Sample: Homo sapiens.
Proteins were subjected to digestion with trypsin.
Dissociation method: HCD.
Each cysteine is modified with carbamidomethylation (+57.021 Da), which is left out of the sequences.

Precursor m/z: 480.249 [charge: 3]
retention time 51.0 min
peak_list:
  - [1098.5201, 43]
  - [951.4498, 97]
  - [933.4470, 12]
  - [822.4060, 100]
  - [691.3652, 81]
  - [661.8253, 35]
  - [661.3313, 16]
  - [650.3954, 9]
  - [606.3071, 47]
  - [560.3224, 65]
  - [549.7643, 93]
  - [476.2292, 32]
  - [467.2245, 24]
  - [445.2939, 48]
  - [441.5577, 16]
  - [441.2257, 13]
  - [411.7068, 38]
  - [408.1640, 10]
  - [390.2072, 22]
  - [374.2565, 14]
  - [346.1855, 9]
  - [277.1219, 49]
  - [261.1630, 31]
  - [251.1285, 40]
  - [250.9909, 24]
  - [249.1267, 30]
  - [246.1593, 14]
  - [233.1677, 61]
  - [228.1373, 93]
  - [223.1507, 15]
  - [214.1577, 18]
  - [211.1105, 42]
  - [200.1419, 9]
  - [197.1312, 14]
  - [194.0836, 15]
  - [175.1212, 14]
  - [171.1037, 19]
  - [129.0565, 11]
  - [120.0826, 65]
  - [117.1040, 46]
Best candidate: VQIFEMMDAKAR [0.99]
PTMs: none
Bond coverage: 10 of 11
Neutral mass: 1437.725 Da
Fragment matches:
ion	m/z
F immonium	120.08
y(1)	175.12
a(2)	200.14
b(2)-NH3	211.11
y(4)++	223.15
b(2)	228.14
int(IF-CO)	233.17
y(2)	246.16
int(FE-CO)	249.13
int(IF)	261.16
int(FE)	277.12
y(6)++	346.19
y(3)	374.26
int(IFE)	390.21
int(FEM)	408.16
y(7)++	411.71
y(4)	445.29
y(8)-H2O++	467.22
y(8)++	476.23
y(9)++	549.76
y(5)	560.32
y(10)++	606.31
y(11)-H2O++	661.33
y(11)-NH3++	661.83
y(6)	691.37
y(7)	822.41
y(8)-H2O	933.45
y(8)	951.45
y(9)	1098.52